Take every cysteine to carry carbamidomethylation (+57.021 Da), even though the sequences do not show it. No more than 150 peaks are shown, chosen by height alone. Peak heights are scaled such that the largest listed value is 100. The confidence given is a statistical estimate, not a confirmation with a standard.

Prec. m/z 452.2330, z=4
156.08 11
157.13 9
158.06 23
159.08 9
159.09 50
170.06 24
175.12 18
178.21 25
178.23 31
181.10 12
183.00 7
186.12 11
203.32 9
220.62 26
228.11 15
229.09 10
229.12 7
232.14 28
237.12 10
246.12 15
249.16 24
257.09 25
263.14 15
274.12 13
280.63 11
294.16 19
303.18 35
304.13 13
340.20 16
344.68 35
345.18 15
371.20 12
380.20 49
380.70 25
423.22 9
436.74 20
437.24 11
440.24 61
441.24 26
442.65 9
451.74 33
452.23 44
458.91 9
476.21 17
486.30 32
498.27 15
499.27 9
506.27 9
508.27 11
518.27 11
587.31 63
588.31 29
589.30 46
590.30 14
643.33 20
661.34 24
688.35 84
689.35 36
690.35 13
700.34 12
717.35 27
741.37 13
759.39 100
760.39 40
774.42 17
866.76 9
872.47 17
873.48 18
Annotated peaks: 159.08 int(GT); 159.09 imm W; 175.12 y1; 220.62 y3++; 246.12 a2; 274.12 b2; 294.16 y4++; 303.18 y2; 340.20 int(PK(gg)); 344.68 y5++; 345.18 y5++ M+1; 371.20 y6-H2O++; 380.20 y6++; 380.70 y6++ M+1; 436.74 y7++; 437.24 y7++ M+1; 440.24 y3; 441.24 y3 M+1; 518.27 y8++; 587.31 y4; 588.31 y4 M+1; 688.35 y5; 689.35 y5 M+1; 741.37 y6-H2O; 759.39 y6; 760.39 y6 M+1; 774.42 int(PK(gg)GTYL); 872.47 y7; 873.48 y7 M+1
Best match: WSPK(gg)GTYLATFHQR
Probability correct: 99%
Modified residues: a diglycine remnant of ubiquitin on K4
Elemental formula: C83H120N24O22
Share of listed intensity explained: 57%
Cleavages seen: 9 of 13
Organism: Homo sapiens
Neutral mass: 1804.903 Da
Residues the ladder does not order: W1-S2, P3-T6

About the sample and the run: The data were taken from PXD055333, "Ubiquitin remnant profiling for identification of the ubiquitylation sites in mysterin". This sample is of Homo sapiens origin. Experimental condition: strain: HEK293T; material: cells; genotype: mysterin wild type overexpression; extract: K-ε-GG ubiquitin remnant peptide enrichment. Protease for the digest: trypsin. Fragmentation was carried out by HCD, with Orbitrap Fusion Lumos as the instrument.